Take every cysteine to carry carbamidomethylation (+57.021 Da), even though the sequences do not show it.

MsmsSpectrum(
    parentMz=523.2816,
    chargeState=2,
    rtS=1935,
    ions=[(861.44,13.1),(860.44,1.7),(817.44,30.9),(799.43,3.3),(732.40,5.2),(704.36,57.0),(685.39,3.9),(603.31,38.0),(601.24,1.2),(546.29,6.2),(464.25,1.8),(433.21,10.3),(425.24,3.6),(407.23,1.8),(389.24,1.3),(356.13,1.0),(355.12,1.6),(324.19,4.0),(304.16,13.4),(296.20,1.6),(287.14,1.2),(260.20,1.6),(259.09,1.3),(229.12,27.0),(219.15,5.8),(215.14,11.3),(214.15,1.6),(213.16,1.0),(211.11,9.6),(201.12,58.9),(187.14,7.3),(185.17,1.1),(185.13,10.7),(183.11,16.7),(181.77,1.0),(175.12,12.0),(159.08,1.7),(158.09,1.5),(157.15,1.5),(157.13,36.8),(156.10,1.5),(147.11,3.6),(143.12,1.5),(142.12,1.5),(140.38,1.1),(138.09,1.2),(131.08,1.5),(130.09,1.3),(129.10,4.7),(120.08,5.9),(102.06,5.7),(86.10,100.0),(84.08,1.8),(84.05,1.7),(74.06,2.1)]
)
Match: EVITGIEER
Reliability: 0.99
Lower-ranked matches: none
Elemental formula: C44H76N12O17; Monoisotopic mass: 1044.5451 Da; Cleavages seen: 7 of 8; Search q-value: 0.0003; Residues whose order the peaks leave open: E1-V2
Assigned peaks:
imm T 74.06
imm E-H2O 84.05
imm L/I 86.10
a1 102.06
internal-TG-CO 131.08
y1-NH3 158.09
internal-TG 159.08
y1 175.12
internal-VI-CO 185.17
internal-IT-CO 187.14
a2 201.12
b2-H2O 211.11
internal-VI 213.16
internal-IT 215.14
b2 229.12
internal-EE 259.09
y2-NH3 287.14
y2 304.16
b3-H2O 324.19
b4-H2O 425.24
y3 433.21
y4 546.29
y5 603.31
y6 704.36
y7-H2O 799.43
y7 817.44

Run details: Biological source: Microbacterium sp. Proteins were separated by SDS-PAGE, gel bands were excised and digested with trypsin, and peptides were analysed by nanoLC-MS/MS with a 180-min gradient on a Q Exactive HF. The sample: strain: HG3. Proteolytic enzyme: trypsin. Spectra were acquired on Q Exactive HF.